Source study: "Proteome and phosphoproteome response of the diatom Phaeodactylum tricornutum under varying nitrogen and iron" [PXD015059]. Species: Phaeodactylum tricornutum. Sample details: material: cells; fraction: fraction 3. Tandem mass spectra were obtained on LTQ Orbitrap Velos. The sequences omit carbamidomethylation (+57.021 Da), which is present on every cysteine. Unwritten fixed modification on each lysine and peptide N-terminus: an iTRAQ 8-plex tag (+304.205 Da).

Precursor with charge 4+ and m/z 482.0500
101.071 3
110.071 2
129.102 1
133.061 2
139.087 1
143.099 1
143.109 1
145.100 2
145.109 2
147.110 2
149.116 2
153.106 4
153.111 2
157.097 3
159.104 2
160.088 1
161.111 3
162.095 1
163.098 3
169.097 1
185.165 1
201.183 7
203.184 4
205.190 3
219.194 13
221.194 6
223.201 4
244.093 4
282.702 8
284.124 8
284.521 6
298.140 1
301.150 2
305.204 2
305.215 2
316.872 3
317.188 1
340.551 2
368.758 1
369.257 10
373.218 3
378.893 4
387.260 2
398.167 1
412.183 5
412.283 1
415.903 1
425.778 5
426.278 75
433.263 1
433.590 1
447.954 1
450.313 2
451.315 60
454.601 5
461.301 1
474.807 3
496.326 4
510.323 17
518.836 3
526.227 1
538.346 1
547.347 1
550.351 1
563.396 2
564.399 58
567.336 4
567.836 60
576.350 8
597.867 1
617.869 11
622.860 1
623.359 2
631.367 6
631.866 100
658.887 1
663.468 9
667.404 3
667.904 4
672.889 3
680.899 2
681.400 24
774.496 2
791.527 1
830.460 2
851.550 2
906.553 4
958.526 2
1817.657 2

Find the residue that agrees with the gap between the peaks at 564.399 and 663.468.
Observed 99.069, residue mass 99.068, matched to valine (V).

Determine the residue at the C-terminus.
Residue: lysine (K).

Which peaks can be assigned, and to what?
  451.315 y1+
  564.399 y2+
  282.702 y2++
  663.468 y3+
  791.527 y4+
  906.553 y5+
  369.257 b1++
  851.550 b2+
  426.278 b2++
  474.807 b3++
  510.323 b4++
  567.836 b5++
  631.866 b6++
  681.400 b7++
  774.496 y4-NH3+
  622.860 b6-H2O++
  623.359 b6-NH3++
  672.889 b7-NH3++
  169.097 PA internal
  244.093 DQ internal
  284.124 PAD internal
  398.167 NPAD internal
  412.183 PADQ internal
  101.071 Imm-Q
  305.215 whole tag

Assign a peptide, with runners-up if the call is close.
KNPADQVLK, near certain

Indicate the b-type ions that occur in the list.
b1, b2, b3, b4, b5, b6 and b7.

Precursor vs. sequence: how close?
Compared with the calculated m/z (482.0541), the error amounts to -8.5 ppm.

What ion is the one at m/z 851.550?
m/z 851.550 is b2+: the first 2 residues (KN), charge 1+.